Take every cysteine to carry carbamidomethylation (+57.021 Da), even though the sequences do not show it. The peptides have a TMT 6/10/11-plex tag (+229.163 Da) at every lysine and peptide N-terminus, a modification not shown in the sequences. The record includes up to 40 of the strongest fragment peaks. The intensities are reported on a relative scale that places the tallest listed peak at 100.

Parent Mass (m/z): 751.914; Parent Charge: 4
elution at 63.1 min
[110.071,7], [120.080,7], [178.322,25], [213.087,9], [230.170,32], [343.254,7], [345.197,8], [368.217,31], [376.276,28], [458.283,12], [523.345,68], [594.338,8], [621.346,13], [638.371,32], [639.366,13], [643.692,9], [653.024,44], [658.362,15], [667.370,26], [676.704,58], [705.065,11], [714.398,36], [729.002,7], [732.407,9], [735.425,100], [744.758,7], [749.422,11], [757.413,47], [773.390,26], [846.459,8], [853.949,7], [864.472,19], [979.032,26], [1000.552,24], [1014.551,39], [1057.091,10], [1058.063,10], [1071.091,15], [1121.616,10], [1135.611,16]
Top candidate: IAEDDGKPRPAFSNALEPDFK [0.99]
Mods: only the fixed ones
Chemical formula: C127[13C]12H217N30[15N]3O40
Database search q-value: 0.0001
From protein: Dystroglycan 1 (DAG1, Q14118)
Neutral mass: 3003.627 Da
Order not shown by the fragments: A2-D4, G6-K7, P8-N14
Peak assignments:
[110.071,7] ?, [120.080,7] imm(F), [178.322,25] ?, [213.087,9] int(PD), [230.170,32] whole tag, [343.254,7] b1, [345.197,8] ?, [368.217,31] y4(2+), [376.276,28] y1, [458.283,12] ?, [523.345,68] y2, [594.338,8] b7(2+), [621.346,13] y3-17, [638.371,32] y3, [639.366,13] ?, [643.692,9] ?, [653.024,44] b14(3+), [658.362,15] b4, [667.370,26] ?, [676.704,58] b15(3+), [705.065,11] ?, [714.398,36] b16(3+), [729.002,7] ?, [732.407,9] ?, [735.425,100] y4, [744.758,7] y16(3+), [749.422,11] ?, [757.413,47] b17(3+), [773.390,26] b5, [846.459,8] y5-18, [853.949,7] ?, [864.472,19] y5, [979.032,26] b14(2+), [1000.552,24] ?, [1014.551,39] b15(2+), [1057.091,10] ?, [1058.063,10] ?, [1071.091,15] b16(2+), [1121.616,10] ?, [1135.611,16] b17(2+)

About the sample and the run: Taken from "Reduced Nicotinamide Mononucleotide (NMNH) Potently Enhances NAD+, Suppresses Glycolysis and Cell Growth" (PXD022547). Sampled organism(s): Homo sapiens. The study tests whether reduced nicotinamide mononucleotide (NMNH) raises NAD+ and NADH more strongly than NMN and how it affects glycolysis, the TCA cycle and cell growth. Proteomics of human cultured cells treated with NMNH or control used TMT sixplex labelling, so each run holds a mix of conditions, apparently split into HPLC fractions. Conditions of this sample: material: cultured cells. Digest: trypsin. Spectra from Orbitrap Fusion Lumos, fragmentation method HCD.